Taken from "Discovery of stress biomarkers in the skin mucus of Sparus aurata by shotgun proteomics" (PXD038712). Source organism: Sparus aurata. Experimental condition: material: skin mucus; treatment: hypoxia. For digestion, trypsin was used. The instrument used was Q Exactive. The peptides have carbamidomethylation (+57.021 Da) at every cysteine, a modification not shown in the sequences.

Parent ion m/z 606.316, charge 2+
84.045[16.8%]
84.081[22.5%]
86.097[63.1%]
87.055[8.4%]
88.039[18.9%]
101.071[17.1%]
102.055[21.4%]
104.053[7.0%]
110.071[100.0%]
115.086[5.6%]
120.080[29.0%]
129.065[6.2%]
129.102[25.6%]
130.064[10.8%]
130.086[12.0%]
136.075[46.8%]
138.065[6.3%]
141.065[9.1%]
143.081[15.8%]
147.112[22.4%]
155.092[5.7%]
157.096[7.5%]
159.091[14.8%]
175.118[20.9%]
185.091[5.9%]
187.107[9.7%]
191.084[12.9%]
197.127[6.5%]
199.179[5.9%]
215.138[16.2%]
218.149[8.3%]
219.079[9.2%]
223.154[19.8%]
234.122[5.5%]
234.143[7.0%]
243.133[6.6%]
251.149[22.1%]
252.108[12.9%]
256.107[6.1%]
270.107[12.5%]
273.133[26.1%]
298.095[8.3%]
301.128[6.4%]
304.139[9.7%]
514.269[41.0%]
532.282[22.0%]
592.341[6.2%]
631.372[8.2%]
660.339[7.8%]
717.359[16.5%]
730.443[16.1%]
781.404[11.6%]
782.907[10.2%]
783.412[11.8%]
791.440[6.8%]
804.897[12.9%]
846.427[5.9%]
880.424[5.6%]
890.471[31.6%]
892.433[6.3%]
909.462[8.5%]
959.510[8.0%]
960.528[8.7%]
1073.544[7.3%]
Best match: SPHCVLETLR [weak, 50%]; or SPHCVLETIR [weak, 50%]
Precursor neutral mass: 1210.617 Da
Peak labels for the leading candidate: 84.045 imm(E-H2O); 86.097 imm(L/I); 102.055 imm(E); 110.071 imm(H); 157.096 a2; 175.118 y1; 185.091 b2; 304.139 b3-H2O; 514.269 y8²⁺; 631.372 y5; 730.443 y6; 890.471 y7